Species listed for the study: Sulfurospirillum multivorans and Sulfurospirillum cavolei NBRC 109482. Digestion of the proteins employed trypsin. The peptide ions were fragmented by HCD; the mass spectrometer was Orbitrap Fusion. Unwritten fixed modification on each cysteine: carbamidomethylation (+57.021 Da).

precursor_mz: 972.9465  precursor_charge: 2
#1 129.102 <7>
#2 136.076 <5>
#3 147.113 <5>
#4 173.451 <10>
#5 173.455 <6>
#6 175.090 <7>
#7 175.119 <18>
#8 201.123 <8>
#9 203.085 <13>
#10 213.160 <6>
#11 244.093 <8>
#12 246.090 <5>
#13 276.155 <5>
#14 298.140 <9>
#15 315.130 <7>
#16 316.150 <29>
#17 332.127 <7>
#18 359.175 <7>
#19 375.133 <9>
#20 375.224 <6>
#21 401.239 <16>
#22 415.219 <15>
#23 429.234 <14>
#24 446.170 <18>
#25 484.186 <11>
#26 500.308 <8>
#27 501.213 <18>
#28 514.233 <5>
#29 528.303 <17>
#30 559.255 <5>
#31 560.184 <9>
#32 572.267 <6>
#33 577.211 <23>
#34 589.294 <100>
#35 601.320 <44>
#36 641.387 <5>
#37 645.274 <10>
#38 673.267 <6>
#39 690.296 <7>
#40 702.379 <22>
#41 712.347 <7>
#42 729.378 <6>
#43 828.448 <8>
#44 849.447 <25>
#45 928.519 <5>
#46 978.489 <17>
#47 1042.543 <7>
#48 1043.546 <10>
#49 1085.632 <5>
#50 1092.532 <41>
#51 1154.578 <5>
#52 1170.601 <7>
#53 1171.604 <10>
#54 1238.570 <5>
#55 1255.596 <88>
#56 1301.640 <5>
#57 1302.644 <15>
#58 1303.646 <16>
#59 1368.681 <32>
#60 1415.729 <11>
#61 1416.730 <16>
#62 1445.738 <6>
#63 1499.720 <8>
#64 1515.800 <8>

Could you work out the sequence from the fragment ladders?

For precursor m/z 972.9465 and charge 2+: neutral mass 1943.878 Da.

y fragments, read from the C-terminus, starting with one water and one proton (19.018):
y1 175.119: +156.101 = R
y ion 589.294: +414.175 = a gap that this step does not resolve
y ion 702.379: +113.085 = L/I
y ion 849.447: +147.068 = F
y ion 978.489: +129.042 = E
y ion 1092.532: +114.043 = N
y ion 1255.596: +163.064 = Y
y ion 1368.681: +113.085 = L/I
y ion 1499.720: +131.039 = M
Delta mass, final y ion to intact peptide (MH+): 445.17 = a gap that this step does not resolve

Beginning at a proton (1.007), read the b ions from the N-terminus:
b2 203.085: +202.078 = a gap that fits A + M, or D + S, or T + T (order open)
b3 332.127: +129.042 = E
b4 446.170: +114.043 = N
b5 577.211: +131.041 = M
b6 690.296: +113.085 = L/I

Sequence with mass gaps: <202.078>ENMLYNEFL<414.175>R. Mass does not tell L from I, so L stands for either.

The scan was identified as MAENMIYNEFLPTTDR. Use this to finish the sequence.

Gap 202.078 -> MA (202.078)
Gap 414.175 -> PTTD (414.175)
Calculated mass 1943.876 Da; observed 1943.878 Da.

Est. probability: 99%
Peaks accounted for: 589.294 y5; 1255.596 y10; 1092.532 y9; 1368.681 y11; 849.447 y7; 577.211 b5; 702.379 y6; 446.170 b4; 175.119 y1; 978.489 y8; 203.085 b2; 375.133 int(ENM); 560.184 b5-NH3; 244.093 int(EN); 1499.720 y12; 690.296 b6; 315.130 int(AEN); 175.090 a2; 332.127 b3; 359.175 int(NMI); 572.267 y5-NH3; 673.267 b6-NH3; 136.076 Imm-Y; 246.090 int(NM); 1238.570 y10-NH3
Likely interfering peptide: LSDIVLMQDVVQPEVEK, 2+, precursor 971.51. Ions: 147.113 y1; 201.123 b2; 276.155 y2; 316.150 b3; 375.224 y3; 429.234 b4; 528.303 b5; 601.320 y5; 641.387 b6; 729.378 y6; 828.448 y7; 1042.543 y9; 1170.601 y10; 1301.640 y11